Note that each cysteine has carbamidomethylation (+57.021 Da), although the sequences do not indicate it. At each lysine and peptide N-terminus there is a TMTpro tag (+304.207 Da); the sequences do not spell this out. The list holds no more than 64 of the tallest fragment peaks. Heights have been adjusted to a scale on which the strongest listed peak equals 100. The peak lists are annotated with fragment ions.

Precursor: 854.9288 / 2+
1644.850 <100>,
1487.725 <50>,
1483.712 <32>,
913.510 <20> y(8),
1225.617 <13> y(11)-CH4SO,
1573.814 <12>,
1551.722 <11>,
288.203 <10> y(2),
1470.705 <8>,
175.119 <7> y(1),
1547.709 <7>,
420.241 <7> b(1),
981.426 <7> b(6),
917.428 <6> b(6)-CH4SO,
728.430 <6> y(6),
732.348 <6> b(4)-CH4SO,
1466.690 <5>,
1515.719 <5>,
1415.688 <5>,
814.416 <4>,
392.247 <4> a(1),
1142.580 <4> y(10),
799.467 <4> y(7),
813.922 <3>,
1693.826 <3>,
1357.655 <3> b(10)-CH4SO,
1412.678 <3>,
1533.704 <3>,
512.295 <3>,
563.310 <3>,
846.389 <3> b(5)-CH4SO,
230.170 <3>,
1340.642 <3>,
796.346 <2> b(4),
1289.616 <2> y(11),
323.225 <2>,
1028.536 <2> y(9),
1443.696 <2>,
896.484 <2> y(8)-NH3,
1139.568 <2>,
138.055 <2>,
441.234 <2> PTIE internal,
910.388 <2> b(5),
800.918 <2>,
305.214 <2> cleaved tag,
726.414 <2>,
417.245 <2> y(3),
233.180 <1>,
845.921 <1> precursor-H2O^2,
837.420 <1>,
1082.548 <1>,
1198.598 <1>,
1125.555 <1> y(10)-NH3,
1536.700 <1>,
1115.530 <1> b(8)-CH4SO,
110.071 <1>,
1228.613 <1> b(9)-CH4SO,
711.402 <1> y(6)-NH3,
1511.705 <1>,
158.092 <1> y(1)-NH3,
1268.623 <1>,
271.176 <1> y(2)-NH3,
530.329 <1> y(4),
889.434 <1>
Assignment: DM[+15.9949]NDNAPTIEIR
Estimated confidence: 99%
Modifications: oxidation on M2
Chemical formula: C64[13C]7H118N18[15N]2O26S
Mass error: +0.5 ppm
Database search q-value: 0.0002
Order not shown by the fragments: P7-T8

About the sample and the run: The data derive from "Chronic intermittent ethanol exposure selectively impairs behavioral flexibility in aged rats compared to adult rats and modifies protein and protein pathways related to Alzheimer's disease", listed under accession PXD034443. Species of origin: Rattus norvegicus. Conditions of this sample: material: hippocampus; time: aged (70 weeks old at start); tmt mix: ethanol gavage and water gavage rats; fraction: 9. Digest: trypsin. The data come from Q Exactive HF.